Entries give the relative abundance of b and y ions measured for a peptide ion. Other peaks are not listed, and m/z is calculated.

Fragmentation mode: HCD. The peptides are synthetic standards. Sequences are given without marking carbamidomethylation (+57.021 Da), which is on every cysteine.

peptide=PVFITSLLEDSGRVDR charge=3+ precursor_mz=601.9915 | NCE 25
175.119 2 y1
197.128 19 b2
290.146 1 y2
344.197 8 b3
345.188 3 y6^2
402.702 1 y7^2
457.281 3 b4
467.223 1 y8^2
523.765 2 y9^2
558.329 1 b5
580.307 2 y10^2
602.337 100 y5
623.823 6 y11^2
645.361 1 b6
674.347 19 y12^2
689.369 1 y6
708.380 1 b13^2
730.889 14 y13^2
758.445 1 b7
804.423 60 y14^2
815.428 1 b15^2
853.957 7 y15^2
1115.598 1 b10

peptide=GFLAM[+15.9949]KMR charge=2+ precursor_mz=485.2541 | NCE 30
175.119 29 y1
205.097 63 b2
291.149 5 y4^2
306.159 15 y2
318.181 38 b3
326.667 28 y5^2
383.209 66 y6^2
389.218 8 b4
434.254 20 y3
456.743 13 y7^2
581.290 34 y4
652.327 100 y5
765.411 56 y6

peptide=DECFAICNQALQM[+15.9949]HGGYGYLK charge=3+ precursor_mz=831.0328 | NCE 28
147.113 33 y1
245.077 22 b2
260.197 19 y2
405.107 61 b3
480.282 8 y4
552.176 14 b4
623.213 31 b5
677.335 10 y12^2
700.366 12 y6
757.388 18 y7
798.385 40 y14^2
878.401 100 y15^2
894.447 13 y8
934.943 74 y16^2
970.461 85 y17^2
1043.995 33 y18^2
1124.011 15 y19^2
1282.625 8 y11